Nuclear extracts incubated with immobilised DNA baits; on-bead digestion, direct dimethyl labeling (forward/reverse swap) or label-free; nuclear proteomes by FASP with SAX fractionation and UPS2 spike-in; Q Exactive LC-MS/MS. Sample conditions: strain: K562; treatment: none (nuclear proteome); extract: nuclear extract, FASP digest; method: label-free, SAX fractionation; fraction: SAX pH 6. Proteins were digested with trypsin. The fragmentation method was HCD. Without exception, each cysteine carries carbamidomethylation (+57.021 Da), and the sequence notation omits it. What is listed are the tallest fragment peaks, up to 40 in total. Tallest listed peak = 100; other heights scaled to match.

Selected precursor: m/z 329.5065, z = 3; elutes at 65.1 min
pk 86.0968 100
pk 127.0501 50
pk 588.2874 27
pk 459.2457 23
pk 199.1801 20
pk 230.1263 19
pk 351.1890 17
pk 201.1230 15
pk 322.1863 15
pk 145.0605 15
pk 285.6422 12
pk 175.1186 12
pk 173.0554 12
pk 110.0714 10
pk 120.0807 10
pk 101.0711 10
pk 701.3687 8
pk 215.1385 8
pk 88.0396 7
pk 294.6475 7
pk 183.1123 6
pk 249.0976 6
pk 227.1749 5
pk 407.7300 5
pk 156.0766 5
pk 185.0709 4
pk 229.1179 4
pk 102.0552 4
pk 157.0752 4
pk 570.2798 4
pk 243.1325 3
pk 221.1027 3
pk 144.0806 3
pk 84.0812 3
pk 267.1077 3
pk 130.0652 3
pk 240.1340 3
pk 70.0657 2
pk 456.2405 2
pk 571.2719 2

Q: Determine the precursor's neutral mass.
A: 985.498 Da, where the mass equals 3 times (m/z − 1.00728).

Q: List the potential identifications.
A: {"GDLLEHFR": "99%"}

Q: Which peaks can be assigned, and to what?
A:
imm L/I	86.0968
imm D	88.0396
imm E	102.0552
imm H	110.0714
imm F	120.0807
a2	145.0605
b2	173.0554
y1	175.1186
internal-LL-CO	199.1801
internal-DL-CO	201.1230
internal-LE-CO	215.1385
internal-LL	227.1749
internal-DL	229.1179
y3++	230.1263
internal-LE	243.1325
internal-EH-H2O	249.0976
internal-EH	267.1077
y4-H2O++	285.6422
y4++	294.6475
y2	322.1863
y5++	351.1890
y6++	407.7300
y7-H2O++	456.2405
y3	459.2457
y4-H2O	570.2798
y4	588.2874
y5	701.3687

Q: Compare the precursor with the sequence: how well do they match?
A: A theoretical m/z of 329.5067 puts the error at -0.5 ppm.